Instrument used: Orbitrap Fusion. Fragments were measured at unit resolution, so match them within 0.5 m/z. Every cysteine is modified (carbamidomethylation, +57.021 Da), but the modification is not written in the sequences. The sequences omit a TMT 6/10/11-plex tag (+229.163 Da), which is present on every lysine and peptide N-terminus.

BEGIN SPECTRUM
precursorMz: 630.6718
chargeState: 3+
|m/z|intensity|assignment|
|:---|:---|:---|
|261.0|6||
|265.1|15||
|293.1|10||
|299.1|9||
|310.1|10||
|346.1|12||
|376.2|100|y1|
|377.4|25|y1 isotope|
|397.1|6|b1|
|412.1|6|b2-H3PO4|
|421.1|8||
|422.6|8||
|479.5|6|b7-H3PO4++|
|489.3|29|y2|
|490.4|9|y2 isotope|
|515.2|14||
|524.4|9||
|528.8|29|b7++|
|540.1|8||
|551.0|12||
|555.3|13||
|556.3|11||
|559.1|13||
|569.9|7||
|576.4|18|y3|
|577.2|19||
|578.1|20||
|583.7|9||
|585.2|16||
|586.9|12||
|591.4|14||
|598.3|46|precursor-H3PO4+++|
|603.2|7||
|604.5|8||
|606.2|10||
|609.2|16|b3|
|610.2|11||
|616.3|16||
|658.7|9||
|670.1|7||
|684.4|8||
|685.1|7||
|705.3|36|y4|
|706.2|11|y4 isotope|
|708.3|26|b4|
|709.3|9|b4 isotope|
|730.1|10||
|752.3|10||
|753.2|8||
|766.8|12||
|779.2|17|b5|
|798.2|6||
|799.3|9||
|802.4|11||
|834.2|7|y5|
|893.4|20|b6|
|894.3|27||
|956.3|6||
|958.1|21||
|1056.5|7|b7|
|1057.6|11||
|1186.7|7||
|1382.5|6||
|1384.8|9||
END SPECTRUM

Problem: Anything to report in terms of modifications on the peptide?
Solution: Modified: yes (phosphorylation on S1).

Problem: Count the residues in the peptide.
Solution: It has 12 residues.

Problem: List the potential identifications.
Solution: S(ph)IVVANYEESIK, 0.99

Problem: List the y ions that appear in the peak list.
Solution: y1, y2, y3, y4 and y5.

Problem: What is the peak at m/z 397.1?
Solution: Ion b1 is the peak at m/z 397.1: the first residue (S), charge 1+.

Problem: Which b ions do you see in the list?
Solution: b1, b3, b4, b5, b6 and b7.

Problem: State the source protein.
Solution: 4-hydroxyphenylpyruvate dioxygenase (HPD, P32754), residues 226 to 237.